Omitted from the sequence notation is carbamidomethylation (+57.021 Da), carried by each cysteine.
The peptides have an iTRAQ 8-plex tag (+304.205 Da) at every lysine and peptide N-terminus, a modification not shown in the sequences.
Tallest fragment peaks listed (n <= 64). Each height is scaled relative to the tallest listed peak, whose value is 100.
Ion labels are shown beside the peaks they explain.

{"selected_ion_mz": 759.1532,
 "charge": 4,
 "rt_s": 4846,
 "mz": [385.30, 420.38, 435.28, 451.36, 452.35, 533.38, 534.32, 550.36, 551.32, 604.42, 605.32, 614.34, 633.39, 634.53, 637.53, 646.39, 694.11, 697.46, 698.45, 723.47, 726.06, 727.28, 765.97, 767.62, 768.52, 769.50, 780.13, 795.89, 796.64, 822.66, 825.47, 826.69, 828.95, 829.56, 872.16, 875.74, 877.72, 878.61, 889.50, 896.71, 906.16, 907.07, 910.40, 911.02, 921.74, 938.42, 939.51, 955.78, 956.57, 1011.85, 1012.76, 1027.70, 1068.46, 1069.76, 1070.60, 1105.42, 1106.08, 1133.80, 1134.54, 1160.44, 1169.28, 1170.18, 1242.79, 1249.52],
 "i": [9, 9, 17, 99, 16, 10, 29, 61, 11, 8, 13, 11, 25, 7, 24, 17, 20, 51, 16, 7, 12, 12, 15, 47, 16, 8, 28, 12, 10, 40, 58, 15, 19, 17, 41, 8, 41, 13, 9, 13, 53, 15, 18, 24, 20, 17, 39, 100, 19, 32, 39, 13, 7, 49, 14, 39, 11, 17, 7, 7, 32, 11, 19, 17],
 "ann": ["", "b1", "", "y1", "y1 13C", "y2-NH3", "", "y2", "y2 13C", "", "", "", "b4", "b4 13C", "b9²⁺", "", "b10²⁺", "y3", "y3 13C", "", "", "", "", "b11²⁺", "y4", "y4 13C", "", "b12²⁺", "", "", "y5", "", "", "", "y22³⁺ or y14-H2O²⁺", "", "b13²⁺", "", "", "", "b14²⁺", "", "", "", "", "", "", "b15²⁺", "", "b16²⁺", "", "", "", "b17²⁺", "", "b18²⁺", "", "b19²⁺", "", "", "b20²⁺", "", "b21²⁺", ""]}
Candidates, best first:
#1 N[Deamidated]GVGLEFNHLFGYGVLDAGAM[Oxidation]VK [very likely, 90%]
Modifications: deamidation on N1 and oxidation on M21
Formula: C124[13C]14H213N33[15N]2O39S
Matched intensity: 60%
Bonds covered: 16 of 22
Protein: Neuroendocrine convertase 2 (Pcsk2, P28841)
Location: 431-453
Residues whose order the peaks leave open: G2-G4, L5-H9

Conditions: Sampled organism(s): Rattus rattus. Experimental condition: material: INS-1E insulinoma cells; strain: INS-1E. Digestion of the proteins employed trypsin. Which instrument and fragmentation? LTQ Orbitrap Velos and CID. Fragments were measured at unit resolution, so match them within 0.5 m/z.